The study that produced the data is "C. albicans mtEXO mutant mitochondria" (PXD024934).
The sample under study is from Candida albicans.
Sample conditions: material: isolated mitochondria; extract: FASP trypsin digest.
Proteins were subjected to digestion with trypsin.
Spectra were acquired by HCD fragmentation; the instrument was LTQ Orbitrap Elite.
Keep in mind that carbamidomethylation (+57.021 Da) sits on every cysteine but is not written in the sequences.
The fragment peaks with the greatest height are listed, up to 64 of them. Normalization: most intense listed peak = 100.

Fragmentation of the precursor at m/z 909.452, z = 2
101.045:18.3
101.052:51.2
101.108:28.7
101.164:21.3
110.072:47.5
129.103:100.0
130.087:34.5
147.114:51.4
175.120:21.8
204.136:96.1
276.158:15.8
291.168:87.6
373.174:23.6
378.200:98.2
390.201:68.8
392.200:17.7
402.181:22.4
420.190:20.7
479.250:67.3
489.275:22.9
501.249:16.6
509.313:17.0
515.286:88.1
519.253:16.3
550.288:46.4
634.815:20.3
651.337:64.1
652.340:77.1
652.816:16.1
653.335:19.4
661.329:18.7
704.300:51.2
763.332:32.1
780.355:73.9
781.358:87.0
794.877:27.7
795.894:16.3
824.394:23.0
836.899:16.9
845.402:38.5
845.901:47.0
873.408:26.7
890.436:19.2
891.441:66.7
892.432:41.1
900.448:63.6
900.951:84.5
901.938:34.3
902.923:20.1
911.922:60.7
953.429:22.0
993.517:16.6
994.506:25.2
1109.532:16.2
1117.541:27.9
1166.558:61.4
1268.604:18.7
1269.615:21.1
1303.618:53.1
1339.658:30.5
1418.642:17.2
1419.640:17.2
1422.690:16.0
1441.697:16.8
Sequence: KTGLDHGDETITATSSGK
Confidence: high, 99%
Chemical formula: C74H124N22O31
Monoisotopic mass: 1816.8803 Da
Bonds covered: 15 of 17
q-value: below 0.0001
Species: Candida albicans
Fragment assignments: 101.108 a1; 110.072 immonium H; 129.103 y1-18; 130.087 y1-17; 147.114 y1; 204.136 y2; 291.168 y3; 378.200 y4; 479.250 y5; 515.286 b5; 550.288 y6; 634.815 b12^2; 651.337 y7; 652.340 b6; 661.329 b13-18^2; 794.877 y16^2; 824.394 b8; 836.899 y17-17^2; 845.402 y17^2; 845.901 y17^2 13C; 900.448 prec-18^2; 900.951 prec-17^2; 953.429 b9; 994.506 y10; 1109.532 y11; 1166.558 y12; 1268.604 b12; 1269.615 b12 13C; 1303.618 y13; 1339.658 b13; 1418.642 y14; 1419.640 y14 13C; 1422.690 b14-18